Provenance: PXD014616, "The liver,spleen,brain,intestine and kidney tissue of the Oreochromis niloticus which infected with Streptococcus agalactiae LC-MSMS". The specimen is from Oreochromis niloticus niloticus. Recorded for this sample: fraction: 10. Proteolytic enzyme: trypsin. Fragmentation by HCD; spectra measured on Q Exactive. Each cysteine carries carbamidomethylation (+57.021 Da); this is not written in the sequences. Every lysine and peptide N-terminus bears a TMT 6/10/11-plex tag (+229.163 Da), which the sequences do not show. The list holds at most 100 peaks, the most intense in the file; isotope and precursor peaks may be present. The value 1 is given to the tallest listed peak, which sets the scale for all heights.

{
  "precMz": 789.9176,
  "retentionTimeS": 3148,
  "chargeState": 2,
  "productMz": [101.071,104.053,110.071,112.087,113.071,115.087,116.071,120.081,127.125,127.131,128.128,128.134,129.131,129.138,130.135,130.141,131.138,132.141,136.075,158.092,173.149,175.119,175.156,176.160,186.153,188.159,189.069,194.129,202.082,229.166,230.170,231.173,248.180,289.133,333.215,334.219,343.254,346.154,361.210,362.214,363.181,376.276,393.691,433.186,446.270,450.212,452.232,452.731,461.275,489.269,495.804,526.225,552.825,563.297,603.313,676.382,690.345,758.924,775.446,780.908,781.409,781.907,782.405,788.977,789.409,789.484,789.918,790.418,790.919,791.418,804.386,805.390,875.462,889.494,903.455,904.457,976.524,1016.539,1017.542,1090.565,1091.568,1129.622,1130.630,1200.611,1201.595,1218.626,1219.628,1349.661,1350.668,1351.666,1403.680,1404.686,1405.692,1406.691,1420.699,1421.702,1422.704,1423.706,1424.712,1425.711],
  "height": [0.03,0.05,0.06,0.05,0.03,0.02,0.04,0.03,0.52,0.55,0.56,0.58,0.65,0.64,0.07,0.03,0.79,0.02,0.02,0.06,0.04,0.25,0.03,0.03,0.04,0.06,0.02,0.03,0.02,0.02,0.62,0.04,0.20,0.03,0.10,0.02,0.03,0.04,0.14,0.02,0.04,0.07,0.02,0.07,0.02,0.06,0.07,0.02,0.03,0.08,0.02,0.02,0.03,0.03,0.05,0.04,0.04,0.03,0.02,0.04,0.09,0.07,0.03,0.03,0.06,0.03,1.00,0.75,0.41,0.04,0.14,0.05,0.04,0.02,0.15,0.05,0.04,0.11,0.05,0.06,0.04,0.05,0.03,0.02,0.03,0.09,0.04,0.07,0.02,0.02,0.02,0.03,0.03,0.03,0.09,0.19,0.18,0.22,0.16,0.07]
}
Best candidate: MQNSNVLISGMR
ID confidence: 99%
PTMs: only the fixed ones | Chemical formula: C62[13C]4H116N19[15N]O20S2 | Mass error: -0.9 ppm | Explained intensity: 81% | Cleavages seen: 10 of 11 | Source protein: E1 ubiquitin-activating enzyme (uba1, A0A669C3H2) | Protein's organism: Oreochromis niloticus | Order not shown by the fragments: G10-M11
Fragment assignments:
m/z 101.07: imm Q
m/z 104.05: imm M
m/z 112.09: imm R-NH3
m/z 127.13: tag reporter
m/z 127.13: tag reporter
m/z 128.13: tag reporter
m/z 128.13: tag reporter
m/z 129.13: tag reporter
m/z 129.14: tag reporter
m/z 130.14: tag reporter
m/z 130.14: tag reporter
m/z 131.14: tag reporter
m/z 132.14: tag reporter M+1
m/z 158.09: y1-NH3
m/z 175.12: y1
m/z 189.07: internal GM
m/z 202.08: internal NS
m/z 230.17: whole tag
m/z 231.17: whole tag M+1
m/z 289.13: y2-NH3
m/z 333.22: a1
m/z 334.22: a1 M+1
m/z 346.15: y3-NH3
m/z 361.21: b1
m/z 362.21: b1 M+1
m/z 363.18: y3
m/z 433.19: y4-NH3
m/z 450.21: y4
m/z 461.28: a2
m/z 489.27: b2
m/z 563.30: y5
m/z 603.31: b3
m/z 676.38: y6
m/z 690.35: b4
m/z 775.45: y7
m/z 780.91: precursor-H2O(2+)
m/z 781.41: precursor-NH3(2+)
m/z 781.91: precursor-NH3(2+) M+1
m/z 782.41: precursor-NH3(2+) M+2
m/z 789.92: precursor(2+)
m/z 790.42: precursor(2+) M+1
m/z 790.92: precursor(2+) M+2
m/z 791.42: precursor(2+) M+3
m/z 804.39: b5
m/z 805.39: b5 M+1
m/z 875.46: a6
m/z 889.49: y8
m/z 903.46: b6
m/z 904.46: b6 M+1
m/z 976.52: y9
m/z 1016.54: b7
m/z 1017.54: b7 M+1
m/z 1090.57: y10
m/z 1091.57: y10 M+1
m/z 1129.62: b8
m/z 1130.63: b8 M+1
m/z 1200.61: y11-H2O
m/z 1201.60: y11-NH3
m/z 1218.63: y11
m/z 1219.63: y11 M+1